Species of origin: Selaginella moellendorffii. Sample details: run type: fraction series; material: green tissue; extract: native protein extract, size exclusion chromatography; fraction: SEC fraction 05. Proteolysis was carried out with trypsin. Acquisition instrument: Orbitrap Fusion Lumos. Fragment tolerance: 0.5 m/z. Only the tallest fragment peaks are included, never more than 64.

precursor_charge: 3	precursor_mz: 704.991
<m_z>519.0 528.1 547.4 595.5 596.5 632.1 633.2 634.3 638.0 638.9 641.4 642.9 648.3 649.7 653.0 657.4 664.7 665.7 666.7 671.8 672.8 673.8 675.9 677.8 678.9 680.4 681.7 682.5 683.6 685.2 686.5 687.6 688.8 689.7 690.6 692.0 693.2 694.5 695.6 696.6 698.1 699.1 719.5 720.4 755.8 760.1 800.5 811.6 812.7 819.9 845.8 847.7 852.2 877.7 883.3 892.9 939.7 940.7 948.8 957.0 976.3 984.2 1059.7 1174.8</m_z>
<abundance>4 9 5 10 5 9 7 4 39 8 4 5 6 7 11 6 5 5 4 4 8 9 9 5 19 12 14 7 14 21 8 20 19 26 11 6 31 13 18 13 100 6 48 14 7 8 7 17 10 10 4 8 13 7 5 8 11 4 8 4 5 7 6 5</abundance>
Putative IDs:
1) SNGTDKDPN(deam)EDKTDYTIAK	toss-up, 55%
2) SN(deam)GTDKDPNEDKTDYTIAK	long shot, 30%
Measured neutral mass: 2111.951 Da
Marked peaks for the leading candidate: y5 (595.5), y7 (811.6), y8 (939.7), y9 2+ (528.1), y12 2+ (698.1), y14 2+ (819.9), y15 2+ (877.7), b10 (1059.7), b14 2+ (760.1), b17 2+ (948.8), b18 2+ (984.2), y5 isotope (596.5), y7 isotope (812.7), y8 isotope (940.7)